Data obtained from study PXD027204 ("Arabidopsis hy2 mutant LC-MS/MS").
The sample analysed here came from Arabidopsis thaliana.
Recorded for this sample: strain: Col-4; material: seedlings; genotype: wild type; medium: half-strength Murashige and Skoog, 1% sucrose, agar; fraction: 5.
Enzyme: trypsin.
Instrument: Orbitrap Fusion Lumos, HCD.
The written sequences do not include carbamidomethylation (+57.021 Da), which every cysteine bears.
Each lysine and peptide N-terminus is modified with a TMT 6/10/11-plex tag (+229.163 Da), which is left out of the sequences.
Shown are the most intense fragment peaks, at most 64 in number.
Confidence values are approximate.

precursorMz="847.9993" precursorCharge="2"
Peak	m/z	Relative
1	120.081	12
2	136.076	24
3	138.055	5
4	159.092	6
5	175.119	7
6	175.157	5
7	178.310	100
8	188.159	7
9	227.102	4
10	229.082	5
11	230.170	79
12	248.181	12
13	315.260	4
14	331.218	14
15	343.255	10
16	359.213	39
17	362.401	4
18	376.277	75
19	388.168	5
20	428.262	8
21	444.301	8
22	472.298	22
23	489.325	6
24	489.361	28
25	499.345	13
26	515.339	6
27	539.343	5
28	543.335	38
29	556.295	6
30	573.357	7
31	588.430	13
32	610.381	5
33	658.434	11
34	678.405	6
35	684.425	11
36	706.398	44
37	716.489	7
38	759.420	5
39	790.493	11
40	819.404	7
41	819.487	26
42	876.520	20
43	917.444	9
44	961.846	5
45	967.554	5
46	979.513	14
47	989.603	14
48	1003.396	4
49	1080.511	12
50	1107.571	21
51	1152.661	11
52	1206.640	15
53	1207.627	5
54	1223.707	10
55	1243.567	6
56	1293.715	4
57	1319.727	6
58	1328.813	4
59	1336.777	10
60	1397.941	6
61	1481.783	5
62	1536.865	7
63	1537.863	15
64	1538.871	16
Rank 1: ELAYICQVIK, confident
Elemental formula: C72[13C]8H133N15[15N]2O20S; Monoisotopic mass: 1693.9843 Da; Precursor mass error: -0.1 ppm; Matched intensity: 59%; Cleavages seen: 9 of 9; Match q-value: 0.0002; Neutral mass: 1693.984 Da
Fragment matches: y1 (376.277); y2 (489.361); y3 (588.430); y4 (716.489); y5 (876.520); y6 (989.603); y7 (1152.661); y8 (1223.707); y9 (1336.777); b1 (359.213); b2 (472.298); b3 (543.335); b4 (706.398); b5 (819.487); b6 (979.513); b7 (1107.571); b8 (1206.640); b9 (1319.727); a1 (331.218); a2 (444.301); a3 (515.339); a4 (678.405); internal CQV (388.168); Imm-Y (136.076); tag ion (230.170)